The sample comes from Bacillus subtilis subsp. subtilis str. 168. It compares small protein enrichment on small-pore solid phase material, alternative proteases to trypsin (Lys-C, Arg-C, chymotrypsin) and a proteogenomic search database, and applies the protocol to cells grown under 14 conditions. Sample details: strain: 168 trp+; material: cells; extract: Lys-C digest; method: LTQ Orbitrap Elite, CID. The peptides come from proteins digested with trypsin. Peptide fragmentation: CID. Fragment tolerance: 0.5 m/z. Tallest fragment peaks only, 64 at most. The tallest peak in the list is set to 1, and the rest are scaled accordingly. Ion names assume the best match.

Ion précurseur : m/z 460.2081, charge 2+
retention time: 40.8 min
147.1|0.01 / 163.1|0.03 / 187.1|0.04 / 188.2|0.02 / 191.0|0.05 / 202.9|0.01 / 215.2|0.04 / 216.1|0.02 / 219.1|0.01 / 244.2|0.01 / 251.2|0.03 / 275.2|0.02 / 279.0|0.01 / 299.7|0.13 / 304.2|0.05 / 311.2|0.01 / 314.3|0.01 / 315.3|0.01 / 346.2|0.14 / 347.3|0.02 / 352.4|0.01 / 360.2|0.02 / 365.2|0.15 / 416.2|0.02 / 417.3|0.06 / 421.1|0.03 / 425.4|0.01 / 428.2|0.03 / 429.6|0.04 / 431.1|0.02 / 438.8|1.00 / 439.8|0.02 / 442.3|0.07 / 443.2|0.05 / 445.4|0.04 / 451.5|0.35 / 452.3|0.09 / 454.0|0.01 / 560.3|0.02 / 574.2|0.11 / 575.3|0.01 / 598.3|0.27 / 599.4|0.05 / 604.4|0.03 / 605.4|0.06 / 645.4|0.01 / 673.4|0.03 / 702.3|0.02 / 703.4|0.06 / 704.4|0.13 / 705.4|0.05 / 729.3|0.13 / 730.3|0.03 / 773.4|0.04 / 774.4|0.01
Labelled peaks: 346.2 [y4], 598.3 [y6 +HD], 299.7 [y6 2+], 729.3 [y7 +M], 365.2 [y7 2+], 191.0 [b1 +(carb)-F], 574.2 [b4 +MHD], 773.4 [b7 +AGA], 304.2 [b2-H2O], 163.1 [a1], 451.5 [p-H2O 2+], 575.3 [b4 13C], 599.4 [y6 13C], 730.3 [y7 13C], 774.4 [b7 13C]
Potential peptides:
#1 (carb)-FMHDAGAK (confidence 85%)
PTMs: carbamylation on the N-terminus
Precursor mass error: -0.2 ppm
Explained intensity: 41%
Cleavages seen: 4 of 7
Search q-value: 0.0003
Precursor neutral mass: 918.402 Da
Order not fixed by the main ion series: H3-D4, A5-A7